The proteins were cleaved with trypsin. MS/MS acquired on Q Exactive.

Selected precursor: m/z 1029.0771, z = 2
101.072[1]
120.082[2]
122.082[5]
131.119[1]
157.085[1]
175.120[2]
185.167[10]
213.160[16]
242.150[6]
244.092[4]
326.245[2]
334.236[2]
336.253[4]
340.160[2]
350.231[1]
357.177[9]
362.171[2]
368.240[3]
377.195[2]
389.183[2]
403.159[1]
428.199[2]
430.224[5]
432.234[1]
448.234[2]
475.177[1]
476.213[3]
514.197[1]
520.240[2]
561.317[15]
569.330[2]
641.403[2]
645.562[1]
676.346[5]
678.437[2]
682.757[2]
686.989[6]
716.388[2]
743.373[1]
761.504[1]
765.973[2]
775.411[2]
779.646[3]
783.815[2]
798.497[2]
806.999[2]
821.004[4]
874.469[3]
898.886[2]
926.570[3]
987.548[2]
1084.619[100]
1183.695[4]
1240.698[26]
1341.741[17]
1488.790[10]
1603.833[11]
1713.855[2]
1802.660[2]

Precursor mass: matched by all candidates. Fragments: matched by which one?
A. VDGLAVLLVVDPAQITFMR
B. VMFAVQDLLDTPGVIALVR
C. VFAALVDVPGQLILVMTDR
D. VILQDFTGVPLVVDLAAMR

VILQDFTGVPLVVDLAAMR, listed as D.

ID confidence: 99%
Peak assignments: 1084.619 [y10], 1240.698 [y12], 1341.741 [y13], 213.160 [b2], 561.317 [y5], 1603.833 [y15], 185.167 [a2], 357.177 [internal LQD], 242.150 [internal LQ], 676.346 [y6], 430.224 [y4-18], 244.092 [internal QD], 1183.695 [b11], 874.469 [b8], 448.234 [y4], 326.245 [b3], 569.330 [b5], 716.388 [b6], 175.120 [y1], 987.548 [y9], 775.411 [y7], 377.195 [y3], 120.082 [imm F], 101.072 [imm Q]